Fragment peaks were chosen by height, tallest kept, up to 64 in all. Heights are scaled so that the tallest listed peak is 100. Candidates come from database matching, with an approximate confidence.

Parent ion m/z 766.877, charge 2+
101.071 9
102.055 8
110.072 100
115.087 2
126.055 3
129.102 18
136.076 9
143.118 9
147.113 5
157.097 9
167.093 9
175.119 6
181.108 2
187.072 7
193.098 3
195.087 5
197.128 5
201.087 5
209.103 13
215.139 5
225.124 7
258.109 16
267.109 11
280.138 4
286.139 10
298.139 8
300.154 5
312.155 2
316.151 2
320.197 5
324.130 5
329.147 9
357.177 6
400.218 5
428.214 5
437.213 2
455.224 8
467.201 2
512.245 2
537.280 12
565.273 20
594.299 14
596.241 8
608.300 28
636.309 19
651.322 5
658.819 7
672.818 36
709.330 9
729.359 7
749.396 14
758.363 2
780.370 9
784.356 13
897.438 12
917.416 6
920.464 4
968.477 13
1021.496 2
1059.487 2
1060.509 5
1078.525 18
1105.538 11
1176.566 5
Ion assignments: 455.224 y4, 512.245 y5, 784.356 y8, 897.438 y9, 968.477 y10, 1105.538 y11, 1176.566 y12, 157.097 b2, 286.139 b3, 357.177 b4, 428.214 b5, 565.273 b6, 636.309 b7, 749.396 b8, 920.464 b10, 1021.496 b11, 1078.525 b12, 608.300 b13^2, 672.818 b14^2, 729.359 b15^2, 300.154 y3-18, 437.213 y4-18, 709.330 y7-18, 1060.509 b12-18, 129.102 a2, 400.218 a5, 537.280 a6, 758.363 parent-17^2, 167.093 internal GH-28, 181.108 internal AH-28, 187.072 internal GE, 195.087 internal GH, 201.087 internal EA, 209.103 internal AH, 258.109 internal GEA, 267.109 internal HE, 280.138 internal AAH, 324.130 internal GHE, 329.147 internal GEAA, 102.055 Imm-E, 110.072 Imm-H
Best hit: VGEAAHALGNTGHEIG
Confidence: confident, 99%
Modifications: none
Chemical formula: C64H101N21O23
Calculated monoisotopic mass: 1531.7379 Da
Protein's organism: Homo sapiens
Observed mass: 1531.739 Da

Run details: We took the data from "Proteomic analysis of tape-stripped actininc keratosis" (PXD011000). Organism(s): Homo sapiens. The sample: material: skin stratum corneum (tape strip); clinical group: normal skin. Enzyme used for proteolysis: trypsin. Fragment spectra were generated by HCD and measured on Q Exactive.